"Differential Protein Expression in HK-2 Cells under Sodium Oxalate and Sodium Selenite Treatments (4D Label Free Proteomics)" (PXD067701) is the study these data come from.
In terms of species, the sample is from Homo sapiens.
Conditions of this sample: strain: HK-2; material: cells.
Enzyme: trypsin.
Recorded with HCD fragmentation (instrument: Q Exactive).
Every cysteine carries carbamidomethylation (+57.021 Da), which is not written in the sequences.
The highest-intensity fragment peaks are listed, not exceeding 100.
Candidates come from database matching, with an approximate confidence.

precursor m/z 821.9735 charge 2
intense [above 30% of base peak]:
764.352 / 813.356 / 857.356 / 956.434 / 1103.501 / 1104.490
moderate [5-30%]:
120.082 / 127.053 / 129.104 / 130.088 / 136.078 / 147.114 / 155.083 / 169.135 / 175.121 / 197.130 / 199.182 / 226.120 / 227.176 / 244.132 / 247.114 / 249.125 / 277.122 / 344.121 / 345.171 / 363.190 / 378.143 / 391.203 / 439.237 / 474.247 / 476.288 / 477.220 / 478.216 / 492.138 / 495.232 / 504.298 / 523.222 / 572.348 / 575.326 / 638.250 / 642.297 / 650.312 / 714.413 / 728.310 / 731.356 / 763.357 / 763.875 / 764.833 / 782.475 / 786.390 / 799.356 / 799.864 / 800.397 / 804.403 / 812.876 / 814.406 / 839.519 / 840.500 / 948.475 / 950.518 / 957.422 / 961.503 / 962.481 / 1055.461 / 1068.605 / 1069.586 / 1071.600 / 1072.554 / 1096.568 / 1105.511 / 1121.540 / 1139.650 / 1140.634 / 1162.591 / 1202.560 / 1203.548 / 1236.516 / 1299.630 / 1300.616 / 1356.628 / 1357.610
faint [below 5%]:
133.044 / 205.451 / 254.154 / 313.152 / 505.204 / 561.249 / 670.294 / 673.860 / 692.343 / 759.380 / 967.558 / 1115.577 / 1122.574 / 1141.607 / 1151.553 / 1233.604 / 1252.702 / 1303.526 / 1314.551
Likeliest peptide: KDFIATQGPLPNTLK
Confidence: good
Formula: C75H123N19O22; Theoretical neutral mass: 1641.9090 Da; Precursor mass error: +14.3 ppm; Bonds covered: 9 of 14
Labelled peaks: 120.082 immonium F | 129.104 y1-H2O | 130.088 y1-NH3 | 147.114 y1 | 226.120 b2-H2O | 244.132 b2 | 391.203 b3 | 572.348 y5 | 575.326 b5 | 782.475 y7 | 839.519 y8 | 950.518 y9-NH3 | 967.558 y9 | 1068.605 y10 | 1071.600 b10 | 1139.650 y11